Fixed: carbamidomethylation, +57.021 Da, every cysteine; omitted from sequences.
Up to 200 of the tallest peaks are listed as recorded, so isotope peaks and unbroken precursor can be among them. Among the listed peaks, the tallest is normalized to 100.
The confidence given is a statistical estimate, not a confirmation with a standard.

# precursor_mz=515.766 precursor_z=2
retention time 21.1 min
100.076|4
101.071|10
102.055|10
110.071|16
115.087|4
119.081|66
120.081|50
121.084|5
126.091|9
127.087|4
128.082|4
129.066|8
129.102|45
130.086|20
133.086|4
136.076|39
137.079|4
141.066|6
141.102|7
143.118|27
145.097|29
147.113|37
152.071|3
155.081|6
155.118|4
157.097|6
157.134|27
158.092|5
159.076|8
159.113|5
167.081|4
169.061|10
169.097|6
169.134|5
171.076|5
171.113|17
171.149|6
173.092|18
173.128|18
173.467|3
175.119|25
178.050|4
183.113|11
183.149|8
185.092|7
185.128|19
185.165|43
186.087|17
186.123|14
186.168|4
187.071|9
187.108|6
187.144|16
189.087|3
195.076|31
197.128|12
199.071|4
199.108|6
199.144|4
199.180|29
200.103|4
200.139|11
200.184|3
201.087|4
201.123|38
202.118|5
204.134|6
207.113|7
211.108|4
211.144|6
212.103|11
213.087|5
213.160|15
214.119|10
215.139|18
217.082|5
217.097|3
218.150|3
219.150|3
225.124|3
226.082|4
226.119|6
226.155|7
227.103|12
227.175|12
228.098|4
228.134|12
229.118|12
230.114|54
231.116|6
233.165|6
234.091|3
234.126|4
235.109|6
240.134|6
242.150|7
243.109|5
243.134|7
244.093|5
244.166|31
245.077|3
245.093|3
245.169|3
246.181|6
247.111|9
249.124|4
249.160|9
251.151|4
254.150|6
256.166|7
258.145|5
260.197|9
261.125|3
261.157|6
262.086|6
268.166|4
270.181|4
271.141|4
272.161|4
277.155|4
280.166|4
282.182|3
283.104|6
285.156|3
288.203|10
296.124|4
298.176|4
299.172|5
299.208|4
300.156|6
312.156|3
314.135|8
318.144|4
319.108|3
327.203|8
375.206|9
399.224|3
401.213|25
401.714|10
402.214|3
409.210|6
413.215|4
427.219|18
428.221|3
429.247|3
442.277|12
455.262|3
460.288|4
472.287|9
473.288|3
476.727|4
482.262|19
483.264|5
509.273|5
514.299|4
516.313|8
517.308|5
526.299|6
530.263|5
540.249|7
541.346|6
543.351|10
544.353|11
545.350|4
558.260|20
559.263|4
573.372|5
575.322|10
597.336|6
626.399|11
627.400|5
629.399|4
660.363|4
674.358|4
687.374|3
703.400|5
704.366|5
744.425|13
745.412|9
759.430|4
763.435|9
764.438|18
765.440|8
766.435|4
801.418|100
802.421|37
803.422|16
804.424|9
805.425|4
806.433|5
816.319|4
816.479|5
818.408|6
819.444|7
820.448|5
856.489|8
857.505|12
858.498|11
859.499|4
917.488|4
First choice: TQPESLMPK - high
Molecular formula: C44H75N11O15S | Calculated mass: 1029.5165 Da | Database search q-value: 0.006 | Stretches of unproven order: T1-Q2, S5-L6
Marked peaks: [(101.07, "Imm-Q"), (102.06, "Imm-E"), (129.10, "y1-H2O"), (130.09, "y1-NH3"), (147.11, "y1"), (202.12, "a2"), (212.10, "b2-H2O"), (213.09, "b2-NH3"), (226.16, "y2-H2O"), (230.11, "b2"), (231.12, "b2 iso1"), (244.17, "y2"), (245.17, "y2 iso1"), (299.17, "a3"), (375.21, "y3"), (401.21, "y7^2"), (401.71, "y7^2 iso1"), (402.21, "y7^2 iso2"), (575.32, "y5"), (704.37, "y6"), (801.42, "y7"), (802.42, "y7 iso1"), (803.42, "y7 iso2"), (804.42, "y7 iso3")]

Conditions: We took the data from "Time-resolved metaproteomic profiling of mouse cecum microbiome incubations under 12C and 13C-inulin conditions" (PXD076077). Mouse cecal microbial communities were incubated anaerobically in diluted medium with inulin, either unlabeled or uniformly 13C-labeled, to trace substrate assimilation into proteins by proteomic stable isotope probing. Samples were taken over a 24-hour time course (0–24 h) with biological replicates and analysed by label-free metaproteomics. Proteolysis was carried out with trypsin. Mass spectrometer: Orbitrap Fusion. Fragmentation method: HCD.